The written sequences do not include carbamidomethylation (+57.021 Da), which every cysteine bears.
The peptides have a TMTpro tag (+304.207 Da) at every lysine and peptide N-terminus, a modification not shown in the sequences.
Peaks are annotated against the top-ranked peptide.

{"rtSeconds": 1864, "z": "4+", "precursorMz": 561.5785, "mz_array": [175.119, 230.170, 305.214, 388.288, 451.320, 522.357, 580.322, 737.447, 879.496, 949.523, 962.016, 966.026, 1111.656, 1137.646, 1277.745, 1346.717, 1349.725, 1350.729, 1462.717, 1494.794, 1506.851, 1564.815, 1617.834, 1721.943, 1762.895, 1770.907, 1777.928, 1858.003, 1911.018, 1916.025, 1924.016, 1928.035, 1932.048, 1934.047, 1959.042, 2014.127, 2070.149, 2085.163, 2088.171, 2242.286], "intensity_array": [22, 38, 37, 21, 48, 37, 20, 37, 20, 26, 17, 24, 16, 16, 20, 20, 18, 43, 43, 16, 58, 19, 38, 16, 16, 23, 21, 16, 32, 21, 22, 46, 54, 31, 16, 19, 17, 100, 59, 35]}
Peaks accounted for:
| m/z | ion |
|---|---|
| 1506.851 | b8 |
| 451.320 | y1 |
| 305.214 | whole tag |
| 522.357 | y2 |
| 737.447 | y4 |
| 949.523 | y6 |
| 1277.745 | b6-17 |
| 1721.943 | b10 |
Matches:
1) RQGESKPDSQAK, 90%
Mods: only the fixed ones | Elemental formula: C77[13C]21H166N22[15N]6O30 | Mass error: -0.1 ppm | Bonds covered: 4 of 11 | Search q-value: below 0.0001 | Neutral mass: 2242.285 Da | Stretches of unproven order: R1-K6, P7-D8, S9-Q10

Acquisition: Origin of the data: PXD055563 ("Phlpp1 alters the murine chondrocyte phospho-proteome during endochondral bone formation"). The specimen is from Mus musculus. The study asks whether the phosphatases Phlpp1 and Phlpp2 regulate endochondral ossification and how their loss changes chondrocyte signaling. Chondrocytes from wild type, Phlpp1-/-, Phlpp2-/- and Phlpp1/2 double knockout mice were profiled by TMTpro-multiplexed total and phospho-proteomics, alongside transcriptomics. The sample: material: chondrocytes; extract: total protein (unenriched); fraction: 06. Digestion of the proteins employed trypsin. Acquired on Orbitrap Fusion Lumos.